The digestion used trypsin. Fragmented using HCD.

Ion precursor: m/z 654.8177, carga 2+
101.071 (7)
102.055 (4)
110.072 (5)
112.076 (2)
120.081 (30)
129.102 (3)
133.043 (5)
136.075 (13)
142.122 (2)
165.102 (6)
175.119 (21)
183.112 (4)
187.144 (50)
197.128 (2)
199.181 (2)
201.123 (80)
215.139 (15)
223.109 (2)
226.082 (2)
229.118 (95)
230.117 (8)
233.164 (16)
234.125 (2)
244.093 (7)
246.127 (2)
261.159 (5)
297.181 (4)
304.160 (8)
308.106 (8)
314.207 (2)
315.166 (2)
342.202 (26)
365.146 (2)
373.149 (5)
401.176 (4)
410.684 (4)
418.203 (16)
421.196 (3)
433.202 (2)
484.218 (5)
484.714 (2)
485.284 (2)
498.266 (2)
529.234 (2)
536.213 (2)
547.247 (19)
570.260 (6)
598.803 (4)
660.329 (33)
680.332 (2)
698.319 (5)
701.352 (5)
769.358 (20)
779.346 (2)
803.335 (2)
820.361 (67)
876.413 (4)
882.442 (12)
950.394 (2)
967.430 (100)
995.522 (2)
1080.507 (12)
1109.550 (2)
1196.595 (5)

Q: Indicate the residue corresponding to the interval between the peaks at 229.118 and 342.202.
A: The spacing of 113.084 matches leucine or isoleucine (L/I), whose residue mass is 113.084.

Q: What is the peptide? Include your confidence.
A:
1. DLIFC(cam)LENER (firm)

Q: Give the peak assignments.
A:
- 102.055: immonium E
- 120.081: immonium F
- 133.043: immonium C(cam)
- 175.119: y1
- 201.123: a2
- 226.082: EN-H2O internal
- 229.118: b2
- 233.164: IF-CO internal
- 244.093: EN internal
- 261.159: IF internal
- 304.160: y2
- 308.106: FC(cam) internal
- 314.207: a3
- 342.202: b3
- 401.176: y3-NH3
- 410.684: y6²⁺
- 418.203: y3
- 484.218: y7²⁺
- 529.234: y4-H2O
- 547.247: y4
- 660.329: y5
- 803.335: y6-NH3
- 820.361: y6
- 950.394: y7-NH3
- 967.430: y7
- 1080.507: y8
Probably mixed in: TLENFYSNLIAQHEER (3+), giving b2 215.139, y3 433.202, y4 570.260, y5 698.319, y6 769.358, y7 882.442, y8 995.522, y10 1196.595